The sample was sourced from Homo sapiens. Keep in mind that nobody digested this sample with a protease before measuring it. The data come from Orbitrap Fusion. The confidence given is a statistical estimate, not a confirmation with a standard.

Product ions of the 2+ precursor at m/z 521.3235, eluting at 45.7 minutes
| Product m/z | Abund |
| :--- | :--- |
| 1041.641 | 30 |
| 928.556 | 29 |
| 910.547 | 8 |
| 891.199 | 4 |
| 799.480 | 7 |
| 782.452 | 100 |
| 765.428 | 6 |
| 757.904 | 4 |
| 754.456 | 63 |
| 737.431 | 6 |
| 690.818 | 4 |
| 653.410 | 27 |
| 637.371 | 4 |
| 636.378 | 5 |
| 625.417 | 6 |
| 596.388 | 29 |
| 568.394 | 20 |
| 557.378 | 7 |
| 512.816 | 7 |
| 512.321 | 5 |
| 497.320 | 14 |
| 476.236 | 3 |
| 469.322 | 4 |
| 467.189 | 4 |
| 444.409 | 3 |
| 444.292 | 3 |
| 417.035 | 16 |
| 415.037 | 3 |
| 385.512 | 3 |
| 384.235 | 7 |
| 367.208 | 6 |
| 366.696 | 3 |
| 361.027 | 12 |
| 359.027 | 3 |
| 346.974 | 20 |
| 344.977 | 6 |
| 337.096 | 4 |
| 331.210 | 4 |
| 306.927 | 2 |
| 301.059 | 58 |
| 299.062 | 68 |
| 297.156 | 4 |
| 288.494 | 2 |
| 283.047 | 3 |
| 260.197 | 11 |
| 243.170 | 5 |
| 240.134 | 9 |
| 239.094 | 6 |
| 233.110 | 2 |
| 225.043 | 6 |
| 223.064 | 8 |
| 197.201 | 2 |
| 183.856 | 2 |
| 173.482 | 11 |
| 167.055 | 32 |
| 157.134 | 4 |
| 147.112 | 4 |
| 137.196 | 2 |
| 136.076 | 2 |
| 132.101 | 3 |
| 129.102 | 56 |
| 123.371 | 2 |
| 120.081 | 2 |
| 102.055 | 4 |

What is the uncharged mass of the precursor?
1040.632 Da = 2 × (m/z − 1.00728).

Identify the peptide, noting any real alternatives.
1. RLNLVGEKL: 0.99

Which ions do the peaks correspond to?
132.101 -> y1; 260.197 -> y2; 384.235 -> b3; 497.320 -> b4; 596.388 -> b5; 653.410 -> b6; 782.452 -> b7; 910.547 -> b8; 243.170 -> y2-17; 367.208 -> b3-17; 636.378 -> b6-17; 765.428 -> b7-17; 469.322 -> a4; 568.394 -> a5; 625.417 -> a6; 754.456 -> a7; 512.321 -> prec-18(2+); 512.816 -> prec-17(2+); 1041.641 -> prec; 102.055 -> imm(E)

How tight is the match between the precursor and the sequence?
With a calculated m/z of 521.3244, the error comes to -1.7 ppm.